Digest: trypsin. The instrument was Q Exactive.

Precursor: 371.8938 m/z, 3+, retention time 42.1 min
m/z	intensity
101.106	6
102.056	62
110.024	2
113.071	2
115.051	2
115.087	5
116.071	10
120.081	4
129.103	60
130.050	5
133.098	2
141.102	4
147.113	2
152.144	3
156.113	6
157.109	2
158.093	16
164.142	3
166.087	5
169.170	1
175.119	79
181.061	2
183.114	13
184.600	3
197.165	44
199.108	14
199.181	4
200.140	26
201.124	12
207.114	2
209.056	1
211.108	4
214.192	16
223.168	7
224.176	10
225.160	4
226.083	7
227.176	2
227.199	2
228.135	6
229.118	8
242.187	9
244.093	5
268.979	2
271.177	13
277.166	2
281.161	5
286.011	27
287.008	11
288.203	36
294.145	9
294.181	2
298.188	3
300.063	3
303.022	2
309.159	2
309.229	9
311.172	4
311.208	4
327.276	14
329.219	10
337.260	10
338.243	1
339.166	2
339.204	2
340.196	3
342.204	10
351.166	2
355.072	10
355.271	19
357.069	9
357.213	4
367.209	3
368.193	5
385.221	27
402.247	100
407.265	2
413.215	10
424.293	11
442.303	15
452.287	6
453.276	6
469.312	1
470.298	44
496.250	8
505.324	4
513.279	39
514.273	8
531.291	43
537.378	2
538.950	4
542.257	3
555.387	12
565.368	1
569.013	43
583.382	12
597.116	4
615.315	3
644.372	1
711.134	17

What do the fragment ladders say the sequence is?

A precursor at m/z 371.8938 with charge 3+ means a neutral mass of 1112.660 Da.

y-ion ladder, read starting at the C-terminus, from H2O plus a proton (19.018):
y1 175.119: +156.101 = R
y2 288.203: +113.084 = L/I
y3 402.247: +114.044 = N
y4 531.291: +129.044 = E
y5 644.372: +113.081 = L/I
Remainder from the last y ion to MH+: 469.29 = an unread stretch

Stepping through the b ions from the N-terminus, beginning from a proton (1.007):
b2 242.187: +241.180 = a gap, perhaps K + L/I
b3 355.271: +113.084 = L/I
b4 470.298: +115.027 = D
b5 583.382: +113.084 = L/I

So far the sequence reads [241.180]LDLENLR, with masses in place of the unread parts. I and L are not distinguished.

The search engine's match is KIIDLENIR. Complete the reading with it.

The gap of 241.180 is KI, calculated 241.179.
Whole peptide: calculated 1112.655 Da, measured 1112.660.

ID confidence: almost certain
Marked peaks: a1 at 101.106, imm. E at 102.056, y1-H2O at 157.109, y1-NH3 at 158.093, y1 at 175.119, internal II-CO at 199.181, internal NI-CO at 200.140, internal ID-CO at 201.124, a2 at 214.192, b2-H2O at 224.176, b2-NH3 at 225.160, internal EN-H2O at 226.083, internal II at 227.176, internal NI at 228.135, internal ID at 229.118, b2 at 242.187, internal EN at 244.093, y2-NH3 at 271.177, y2 at 288.203, a3 at 327.276, b3-H2O at 337.260, b3-NH3 at 338.243, internal IID at 342.204, b3 at 355.271, y3-NH3 at 385.221, y3 at 402.247, a4 at 442.303, b4-H2O at 452.287, b4-NH3 at 453.276, b4 at 470.298, y4-H2O at 513.279, y4 at 531.291, a5 at 555.387, b5-H2O at 565.368, b5 at 583.382, y5 at 644.372